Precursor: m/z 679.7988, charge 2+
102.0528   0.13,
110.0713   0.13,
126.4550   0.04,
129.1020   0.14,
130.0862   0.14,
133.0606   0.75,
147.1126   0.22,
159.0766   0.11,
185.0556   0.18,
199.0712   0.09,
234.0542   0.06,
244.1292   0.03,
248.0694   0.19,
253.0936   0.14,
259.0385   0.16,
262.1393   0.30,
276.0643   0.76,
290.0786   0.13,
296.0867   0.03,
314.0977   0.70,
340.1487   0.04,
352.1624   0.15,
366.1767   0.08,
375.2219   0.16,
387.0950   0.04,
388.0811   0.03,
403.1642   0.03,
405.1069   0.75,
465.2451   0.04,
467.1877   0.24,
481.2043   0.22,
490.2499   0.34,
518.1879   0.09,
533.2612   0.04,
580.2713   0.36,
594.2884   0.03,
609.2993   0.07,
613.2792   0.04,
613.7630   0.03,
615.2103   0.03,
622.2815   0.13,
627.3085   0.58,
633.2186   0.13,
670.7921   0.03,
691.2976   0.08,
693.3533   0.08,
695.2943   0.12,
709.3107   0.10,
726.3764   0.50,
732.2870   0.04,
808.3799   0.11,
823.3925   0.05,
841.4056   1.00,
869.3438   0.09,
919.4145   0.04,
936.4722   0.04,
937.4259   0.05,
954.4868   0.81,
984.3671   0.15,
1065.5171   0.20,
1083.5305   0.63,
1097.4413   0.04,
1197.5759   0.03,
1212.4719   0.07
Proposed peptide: DC(+57.02)EIDVHDIDK
Chance of being right: 0.99
Runners-up: none close
PTMs: carbamidomethylation on C2 | Molecular formula: C55H87N15O23S | Theoretical neutral mass: 1357.5820 Da | Bonds covered: 10 of 10 | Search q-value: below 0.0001 | Neutral mass: 1357.583 Da
Ions assigned: 110.0713 (immonium H), 129.1020 (y1-H2O), 130.0862 (y1-NH3), 147.1126 (y1), 244.1292 (y2-H2O), 248.0694 (a2), 253.0936 (internal-HD), 262.1393 (y2), 276.0643 (b2), 290.0786 (internal-C(+57.02)E), 352.1624 (internal-DVH), 366.1767 (internal-HDI), 375.2219 (y3), 387.0950 (b3-H2O), 403.1642 (internal-C(+57.02)EI), 405.1069 (b3), 465.2451 (internal-IDVH), 467.1877 (internal-DVHD), 481.2043 (internal-HDID), 490.2499 (y4), 518.1879 (b4), 533.2612 (y9-H2O^2+), 609.2993 (y5-H2O), 613.2792 (y10-H2O^2+), 615.2103 (b5-H2O), 622.2815 (y10^2+), 627.3085 (y5), 633.2186 (b5), 670.7921 (precursor-H2O^2+), 726.3764 (y6), 732.2870 (b6), 823.3925 (y7-H2O), 841.4056 (y7), 869.3438 (b7), 936.4722 (y8-H2O), 954.4868 (y8), 984.3671 (b8), 1065.5171 (y9-H2O), 1083.5305 (y9), 1212.4719 (b10)

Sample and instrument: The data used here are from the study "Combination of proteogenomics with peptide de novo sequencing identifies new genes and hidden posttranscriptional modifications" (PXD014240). The biological material was derived from Sordaria macrospora. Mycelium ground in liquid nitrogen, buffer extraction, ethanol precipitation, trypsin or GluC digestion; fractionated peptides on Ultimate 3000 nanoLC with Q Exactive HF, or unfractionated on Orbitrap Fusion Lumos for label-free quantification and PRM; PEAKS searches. Conditions of this sample: strain: R19027 (wild type); genotype: wild type; genome: PRJNA391581; material: mycelium; time: 7 days; medium: BMM liquid medium; method: trypsin digestion, pH 8. Digestion: trypsin.